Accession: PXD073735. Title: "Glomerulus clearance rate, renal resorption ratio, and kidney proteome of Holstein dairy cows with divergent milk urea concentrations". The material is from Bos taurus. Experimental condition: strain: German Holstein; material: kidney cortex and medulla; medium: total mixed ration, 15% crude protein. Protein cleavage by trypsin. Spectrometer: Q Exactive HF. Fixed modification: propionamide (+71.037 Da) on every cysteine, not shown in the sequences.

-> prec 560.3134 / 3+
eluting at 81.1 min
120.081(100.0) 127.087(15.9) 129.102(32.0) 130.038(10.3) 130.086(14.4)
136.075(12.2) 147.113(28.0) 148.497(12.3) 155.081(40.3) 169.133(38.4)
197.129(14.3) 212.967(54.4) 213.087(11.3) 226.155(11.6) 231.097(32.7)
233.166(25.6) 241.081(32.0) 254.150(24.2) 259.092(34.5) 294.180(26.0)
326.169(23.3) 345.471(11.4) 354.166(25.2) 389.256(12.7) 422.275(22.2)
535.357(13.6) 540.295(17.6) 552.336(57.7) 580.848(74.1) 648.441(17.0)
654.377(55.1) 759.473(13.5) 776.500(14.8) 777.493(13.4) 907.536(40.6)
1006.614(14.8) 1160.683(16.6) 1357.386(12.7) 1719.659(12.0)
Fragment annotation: 147.113: y1 +K, 294.180: y2 +F, 422.275: y3 +K, 535.357: y4 +L, 648.441: y5 +I, 776.500: y6 +Q, 907.536: y7 +M, 1006.614: y8 +V, 552.336: y9^2+ +P, 1160.683: y10 +G, 580.848: y10^2+, 654.377: y11^2+ +F, 259.092: b2 +EE, 129.102: y1-18, 130.086: y1-17, 759.473: y6-17, 241.081: b2-18, 354.166: b3-18, 231.097: a2, 127.087: int GP-28, 155.081: int GP, 169.133: int PV-28, 197.129: int PV, 254.150: int GPV, 389.256: int LKF, 120.081: immonium F
Possible identities:
1. EEIFGPVMQILKFK | 0.99
Modifications: none
Formula: C80H127N17O20S
Calculated mass: 1677.9164 Da
Bonds covered: 12 of 13
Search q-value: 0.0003
Protein: Aldehyde dehydrogenase, mitochondrial (ALDH2, P20000)
Position in protein: 418-431
Protein's organism: Bos taurus
Neutral mass: 1677.918 Da
Stretches of unproven order: none